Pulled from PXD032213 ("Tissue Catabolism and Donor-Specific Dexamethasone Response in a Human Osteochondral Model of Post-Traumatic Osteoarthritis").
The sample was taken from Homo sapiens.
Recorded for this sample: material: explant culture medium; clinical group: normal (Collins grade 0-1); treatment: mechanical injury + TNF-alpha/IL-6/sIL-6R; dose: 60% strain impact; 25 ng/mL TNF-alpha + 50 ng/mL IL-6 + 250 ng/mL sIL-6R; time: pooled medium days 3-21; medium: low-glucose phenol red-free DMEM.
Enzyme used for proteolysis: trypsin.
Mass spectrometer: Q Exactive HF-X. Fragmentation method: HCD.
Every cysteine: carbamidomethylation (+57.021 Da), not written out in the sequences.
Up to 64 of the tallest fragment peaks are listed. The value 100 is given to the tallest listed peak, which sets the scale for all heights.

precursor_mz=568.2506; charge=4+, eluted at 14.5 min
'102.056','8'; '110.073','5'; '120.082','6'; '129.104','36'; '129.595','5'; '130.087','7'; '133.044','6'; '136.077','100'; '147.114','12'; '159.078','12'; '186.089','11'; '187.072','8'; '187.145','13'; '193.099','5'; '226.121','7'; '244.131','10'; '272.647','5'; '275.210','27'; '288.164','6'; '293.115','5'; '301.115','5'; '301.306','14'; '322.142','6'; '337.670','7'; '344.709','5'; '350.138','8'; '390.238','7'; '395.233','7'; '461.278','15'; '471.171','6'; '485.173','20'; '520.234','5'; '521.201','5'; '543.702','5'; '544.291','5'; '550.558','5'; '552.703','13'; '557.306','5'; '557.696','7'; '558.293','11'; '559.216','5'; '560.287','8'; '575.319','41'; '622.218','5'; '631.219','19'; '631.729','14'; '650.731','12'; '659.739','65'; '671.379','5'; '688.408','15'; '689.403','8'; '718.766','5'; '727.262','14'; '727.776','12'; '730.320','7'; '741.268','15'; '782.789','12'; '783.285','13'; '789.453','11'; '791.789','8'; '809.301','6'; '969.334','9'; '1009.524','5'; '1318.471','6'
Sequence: TGSHHCECYEGYTLNADKK
Confidence: secure
Theoretical neutral mass: 2268.9528 Da; Error: +9.0 ppm; Matched intensity: 78%; Bond coverage: 13 of 18; Protein: Matrilin-3 (MATN3, O15232); Location: 368-386; Taxon: Homo sapiens; Measured neutral mass: 2268.973 Da; Order not fixed by the main ion series: T1-G2, S3-H5, C6-E7, Y9-E10
Annotated peaks: 147.114: y1, 275.210: y2, 390.238: y3, 461.278: y4, 575.319: y5, 288.164: y5^2, 688.408: y6, 344.709: y6^2, 789.453: y7, 395.233: y7^2, 1009.524: y9, 159.078: b2, 520.234: b5, 809.301: b7, 969.334: b8, 485.173: b8^2, 631.219: b10^2, 1318.471: b11, 659.739: b11^2, 741.268: b12^2, 791.789: b13^2, 129.104: y1-H2O, 130.087: y1-NH3, 129.595: y2-NH3^2, 557.306: y5-H2O, 558.293: y5-NH3, 671.379: y6-NH3, 557.696: b9-H2O^2, 622.218: b10-H2O^2, 650.731: b11-H2O^2, 782.789: b13-H2O^2, 186.089: internal NA, 187.072: internal EG, 244.131: internal DK, 293.115: internal YE, 301.115: internal NAD, 322.142: internal GYT, 350.138: internal YEG, 102.056: imm. E, 110.073: imm. H, 133.044: imm. C(cam), 136.077: imm. Y, 783.285: b13-H2O^2 isotope